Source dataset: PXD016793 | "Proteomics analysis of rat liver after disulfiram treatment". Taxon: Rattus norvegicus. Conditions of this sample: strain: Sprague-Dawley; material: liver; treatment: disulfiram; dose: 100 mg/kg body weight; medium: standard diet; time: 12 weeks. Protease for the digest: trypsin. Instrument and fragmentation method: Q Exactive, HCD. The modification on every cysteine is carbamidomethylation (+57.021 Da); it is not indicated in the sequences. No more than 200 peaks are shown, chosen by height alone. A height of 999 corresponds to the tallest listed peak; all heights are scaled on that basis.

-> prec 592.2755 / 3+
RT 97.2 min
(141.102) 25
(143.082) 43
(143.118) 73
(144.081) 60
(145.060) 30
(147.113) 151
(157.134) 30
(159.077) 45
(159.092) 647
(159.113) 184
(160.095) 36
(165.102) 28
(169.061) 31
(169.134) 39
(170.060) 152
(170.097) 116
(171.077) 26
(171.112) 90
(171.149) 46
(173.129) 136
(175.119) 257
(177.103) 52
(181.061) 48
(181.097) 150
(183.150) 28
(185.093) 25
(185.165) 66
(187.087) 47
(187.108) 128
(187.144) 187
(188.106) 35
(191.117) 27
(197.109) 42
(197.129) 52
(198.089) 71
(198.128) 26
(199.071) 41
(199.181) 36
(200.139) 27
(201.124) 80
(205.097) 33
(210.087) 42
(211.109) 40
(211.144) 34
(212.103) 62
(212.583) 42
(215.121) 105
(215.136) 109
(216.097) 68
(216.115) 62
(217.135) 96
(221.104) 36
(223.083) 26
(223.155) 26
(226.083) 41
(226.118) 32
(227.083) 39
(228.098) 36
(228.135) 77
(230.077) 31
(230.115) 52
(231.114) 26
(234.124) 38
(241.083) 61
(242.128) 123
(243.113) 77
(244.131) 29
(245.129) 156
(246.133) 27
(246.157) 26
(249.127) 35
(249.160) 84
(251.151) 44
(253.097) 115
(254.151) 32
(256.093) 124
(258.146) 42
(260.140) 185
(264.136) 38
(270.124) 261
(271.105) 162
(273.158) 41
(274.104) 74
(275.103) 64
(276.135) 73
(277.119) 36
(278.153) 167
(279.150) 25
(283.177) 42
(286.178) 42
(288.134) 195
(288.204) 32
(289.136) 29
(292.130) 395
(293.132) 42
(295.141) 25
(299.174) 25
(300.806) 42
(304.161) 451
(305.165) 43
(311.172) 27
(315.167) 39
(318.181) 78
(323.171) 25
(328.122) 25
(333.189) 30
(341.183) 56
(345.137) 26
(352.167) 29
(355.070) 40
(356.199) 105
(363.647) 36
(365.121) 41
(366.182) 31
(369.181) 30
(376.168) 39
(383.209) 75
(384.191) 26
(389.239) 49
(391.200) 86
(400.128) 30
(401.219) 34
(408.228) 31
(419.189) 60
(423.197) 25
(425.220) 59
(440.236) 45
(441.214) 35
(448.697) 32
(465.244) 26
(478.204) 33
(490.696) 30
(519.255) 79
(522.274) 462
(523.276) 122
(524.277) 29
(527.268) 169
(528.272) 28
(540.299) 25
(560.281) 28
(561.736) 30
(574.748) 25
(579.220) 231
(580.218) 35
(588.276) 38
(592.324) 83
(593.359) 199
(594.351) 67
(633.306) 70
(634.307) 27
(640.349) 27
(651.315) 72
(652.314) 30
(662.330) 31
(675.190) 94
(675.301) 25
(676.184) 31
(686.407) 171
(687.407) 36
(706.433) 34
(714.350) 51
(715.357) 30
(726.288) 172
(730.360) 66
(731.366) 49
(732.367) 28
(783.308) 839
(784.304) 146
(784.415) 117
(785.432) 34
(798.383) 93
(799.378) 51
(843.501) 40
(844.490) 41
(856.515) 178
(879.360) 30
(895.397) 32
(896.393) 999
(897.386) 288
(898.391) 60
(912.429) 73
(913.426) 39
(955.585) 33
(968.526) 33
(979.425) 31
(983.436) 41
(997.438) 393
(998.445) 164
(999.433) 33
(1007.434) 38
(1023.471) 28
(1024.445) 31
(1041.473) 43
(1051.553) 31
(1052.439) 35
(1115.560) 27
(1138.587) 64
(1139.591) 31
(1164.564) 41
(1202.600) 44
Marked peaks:
147.11  y1+ +K
278.15  y2+ +M
425.22  y3+ +F
522.27  y4+ +P
651.32  y5+ +E
798.38  y6+ +F
912.43  y7+ +N
1041.47  y8+ +E
292.13  b2+ +YQ
391.20  b3+ +V
519.26  b4+ +Q
633.31  y5-H2O+
895.40  y7-NH3+
1023.47  y8-H2O+
1024.45  y8-NH3+
275.10  b2-NH3+
588.28  b5-H2O+
264.14  a2+
293.13  b2+ 13C
523.28  y4+ 13C
524.28  y4+ 13C2
634.31  y5-H2O+ 13C
652.31  y5+ 13C
913.43  y7+ 13C
Potential peptides: {"YQVQSQENFEPFMK": 0.90}
PTMs: none | Elemental formula: C80H115N19O25S | Calculated mass: 1773.8032 Da | Error: +0.8 ppm | Cleavages seen: 11 of 13 | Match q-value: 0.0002 | Protein match: Fatty acid-binding protein, liver (Fabp1, P02692) | Measured neutral mass: 1773.805 Da | Residues whose order the peaks leave open: Y1-Q2, S5-Q6
Probable co-eluting peptide: WTLGFCDER (2+, m/z 592.26): y1+ 175.12, b2+ 288.13, y2+ 304.16, b3+ 401.22, y3+ 419.19, y4+ 579.22, y5+ 726.29, y6+ 783.31, y7+ 896.39, y8+ 997.44